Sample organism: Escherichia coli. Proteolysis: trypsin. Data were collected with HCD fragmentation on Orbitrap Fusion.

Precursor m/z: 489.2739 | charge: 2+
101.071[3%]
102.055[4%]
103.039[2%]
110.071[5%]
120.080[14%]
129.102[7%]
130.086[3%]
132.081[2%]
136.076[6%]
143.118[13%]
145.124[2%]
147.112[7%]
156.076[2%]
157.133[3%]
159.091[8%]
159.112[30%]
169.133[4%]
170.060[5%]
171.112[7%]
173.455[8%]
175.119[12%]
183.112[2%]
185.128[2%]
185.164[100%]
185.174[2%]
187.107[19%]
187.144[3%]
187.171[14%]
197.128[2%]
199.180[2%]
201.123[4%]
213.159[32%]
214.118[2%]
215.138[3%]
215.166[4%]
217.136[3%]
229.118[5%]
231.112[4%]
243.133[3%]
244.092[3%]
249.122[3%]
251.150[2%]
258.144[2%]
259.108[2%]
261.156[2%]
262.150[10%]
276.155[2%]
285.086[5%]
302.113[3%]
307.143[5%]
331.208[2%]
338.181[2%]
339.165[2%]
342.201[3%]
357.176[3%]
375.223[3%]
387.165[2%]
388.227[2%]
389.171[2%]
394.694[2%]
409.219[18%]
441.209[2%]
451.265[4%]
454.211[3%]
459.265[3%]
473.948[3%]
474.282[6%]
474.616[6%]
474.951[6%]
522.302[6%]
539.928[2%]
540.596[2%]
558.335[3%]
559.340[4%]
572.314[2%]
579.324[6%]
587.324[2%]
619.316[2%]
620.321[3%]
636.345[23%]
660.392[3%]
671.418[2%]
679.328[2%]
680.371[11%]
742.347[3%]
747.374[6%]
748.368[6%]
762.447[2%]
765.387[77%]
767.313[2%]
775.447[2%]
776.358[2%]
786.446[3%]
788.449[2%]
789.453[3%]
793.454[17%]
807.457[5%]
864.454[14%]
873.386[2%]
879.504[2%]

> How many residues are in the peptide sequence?
8 amino acid residues.

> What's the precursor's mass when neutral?
From (m/z − 1.00728) × 2 we get 976.533 Da.

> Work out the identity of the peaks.
102.06 immonium E; 120.08 immonium F; 175.12 y(1); 185.16 a(2); 201.12 int. VE-CO; 213.16 b(2); 229.12 int. VE; 244.09 int. EN; 262.15 y(2); 339.17 int. ENL-H2O; 342.20 b(3); 357.18 int. ENL; 409.22 y(3); 522.30 y(4); 619.32 y(5)-NH3; 636.35 y(5); 747.37 y(6)-H2O; 765.39 y(6); 864.45 y(7)

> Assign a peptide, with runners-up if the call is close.
LVENLFSR
Assignment confidence: 99%